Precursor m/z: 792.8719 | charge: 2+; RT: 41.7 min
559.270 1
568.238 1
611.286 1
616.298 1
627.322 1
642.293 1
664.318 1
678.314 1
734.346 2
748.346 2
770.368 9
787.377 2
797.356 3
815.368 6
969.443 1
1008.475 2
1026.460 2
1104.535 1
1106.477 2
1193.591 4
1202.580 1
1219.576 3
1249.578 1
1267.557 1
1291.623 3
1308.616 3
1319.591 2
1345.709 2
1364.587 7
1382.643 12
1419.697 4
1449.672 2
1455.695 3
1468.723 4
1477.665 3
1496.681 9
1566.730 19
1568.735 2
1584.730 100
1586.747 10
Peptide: EFDGKTHPGGPGSDLA
Match confidence: 99%
Not ruled out: none in contention
Elemental formula: C68H101N19O25
Cleavages seen: 10 of 15
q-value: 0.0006
Precursor neutral mass: 1583.729 Da
Residues the ladder does not order: G4-K5, P8-G9, P11-S13, D14-L15
Assigned peaks: 559.270 [y6], 616.298 [y7], 770.368 [y9], 1008.475 [y11], 1193.591 [y13], 1308.616 [y14], 1455.695 [y15], 678.314 [b6], 815.368 [b7], 969.443 [b9], 1026.460 [b10], 1267.557 [b13], 748.346 [b15^2+], 797.356 [b7-H2O], 1106.477 [b11-NH3], 1249.578 [b13-H2O], 1364.587 [b14-H2O], 1477.665 [b15-H2O], 787.377 [a7], 1584.730 [parent]

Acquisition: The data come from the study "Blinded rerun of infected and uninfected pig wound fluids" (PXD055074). Sample: Sus scrofa domesticus. Experimental condition: material: wound fluid from dressing; time: 24 hours post infection (day 1); extract: endogenous peptides (30 kDa filtrate). Digestion was done with trypsin. The instrument in this experiment was timsTOF HT.